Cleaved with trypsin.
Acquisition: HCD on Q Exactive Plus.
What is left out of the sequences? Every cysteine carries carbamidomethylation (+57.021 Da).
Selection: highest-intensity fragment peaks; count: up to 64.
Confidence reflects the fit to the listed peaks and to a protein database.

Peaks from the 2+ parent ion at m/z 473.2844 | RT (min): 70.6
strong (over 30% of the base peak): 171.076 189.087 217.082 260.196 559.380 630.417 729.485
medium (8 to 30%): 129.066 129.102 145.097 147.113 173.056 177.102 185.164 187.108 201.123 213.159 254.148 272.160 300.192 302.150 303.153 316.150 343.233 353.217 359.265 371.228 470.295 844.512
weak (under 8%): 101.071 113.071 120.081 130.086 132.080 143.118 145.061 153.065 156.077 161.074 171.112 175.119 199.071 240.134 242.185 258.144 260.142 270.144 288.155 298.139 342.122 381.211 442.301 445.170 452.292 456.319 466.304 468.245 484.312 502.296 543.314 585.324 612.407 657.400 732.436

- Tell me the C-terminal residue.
  Residue: lysine (K).

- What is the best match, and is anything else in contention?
  1. TDVASLVLK (0.99)

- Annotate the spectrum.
  129.102 [y1-H2O] | 130.086 [y1-NH3] | 143.118 [int(VA-CO)] | 147.113 [y1] | 171.112 [int(VA)] | 185.164 [int(LV-CO)] | 189.087 [a2] | 199.071 [b2-H2O] | 201.123 [int(SL)] | 213.159 [int(LV)] | 217.082 [b2] | 240.134 [int(VAS-H2O)] | 242.185 [y2-H2O] | 254.148 [int(ASL-H2O)] | 258.144 [int(VAS)] | 260.196 [y2] | 272.160 [int(ASL)] | 288.155 [a3] | 298.139 [b3-H2O] | 300.192 [int(SLV)] | 316.150 [b3] | 359.265 [y3] | 371.228 [int(VASL)] | 559.380 [y5] | 612.407 [y6-H2O] | 630.417 [y6] | 729.485 [y7] | 844.512 [y8]

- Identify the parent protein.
  NAD(P)-binding domain-containing protein (AXG93_4905s1030, A0A176VJ11), residues 276 to 284.

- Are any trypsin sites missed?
  Missed cleavages: none.

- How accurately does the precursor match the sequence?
  The calculated m/z is 473.2844, so the error is 0.0 ppm.

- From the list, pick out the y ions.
  y1, y2, y3, y5, y6, y7 and y8.